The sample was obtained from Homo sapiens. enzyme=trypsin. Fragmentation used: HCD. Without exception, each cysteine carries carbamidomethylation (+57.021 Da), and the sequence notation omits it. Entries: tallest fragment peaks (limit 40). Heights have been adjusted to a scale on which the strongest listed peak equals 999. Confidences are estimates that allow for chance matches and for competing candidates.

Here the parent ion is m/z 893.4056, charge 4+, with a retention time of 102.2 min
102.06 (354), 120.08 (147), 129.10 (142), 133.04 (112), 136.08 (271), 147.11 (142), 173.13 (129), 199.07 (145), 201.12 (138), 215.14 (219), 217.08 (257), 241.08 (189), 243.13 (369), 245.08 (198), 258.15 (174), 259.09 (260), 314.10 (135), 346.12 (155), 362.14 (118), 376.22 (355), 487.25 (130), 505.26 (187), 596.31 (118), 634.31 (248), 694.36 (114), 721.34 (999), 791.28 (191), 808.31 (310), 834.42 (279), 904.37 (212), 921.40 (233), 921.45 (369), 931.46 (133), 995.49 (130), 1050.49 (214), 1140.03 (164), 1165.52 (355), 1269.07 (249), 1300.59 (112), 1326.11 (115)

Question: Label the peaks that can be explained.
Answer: 102.06 (immonium E), 129.10 (y1-H2O), 133.04 (immonium C(cam)), 136.08 (immonium Y), 147.11 (y1), 173.13 (SL-CO internal), 199.07 (SE-H2O internal), 201.12 (SL internal), 215.14 (IE-CO internal), 217.08 (SE internal), 241.08 (EE-H2O internal), 243.13 (IE internal), 245.08 (DE internal), 258.15 (y2-NH3), 259.09 (EE internal), 346.12 (SEE internal), 362.14 (b3-H2O), 376.22 (y3), 487.25 (y4-H2O), 505.26 (y4), 634.31 (y5), 721.34 (y6), 791.28 (b7-NH3), 808.31 (b7), 834.42 (y7), 904.37 (b8-NH3), 921.40 (b8), 921.45 (y8), 931.46 (y17²⁺), 995.49 (y18²⁺), 1050.49 (y9), 1140.03 (y20²⁺), 1165.52 (y10), 1269.07 (y22²⁺)

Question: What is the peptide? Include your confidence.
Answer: YSEEANNLIEECEQAERLGAVDESLSEETQK (very strong, 99%)

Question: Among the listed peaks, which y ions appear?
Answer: y1, y3, y4, y5, y6, y7, y8, y9, y10, y17, y18, y20 and y22.

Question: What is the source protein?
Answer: ERO1-like protein alpha (ERO1A, Q96HE7), residues 120 to 150.

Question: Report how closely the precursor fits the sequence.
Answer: -0.5 ppm, based on a calculated m/z of 893.4061.

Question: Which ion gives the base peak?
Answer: The peak at m/z 721.34 belongs to y6, i.e. the last 6 residues (SEETQK), charge 1+.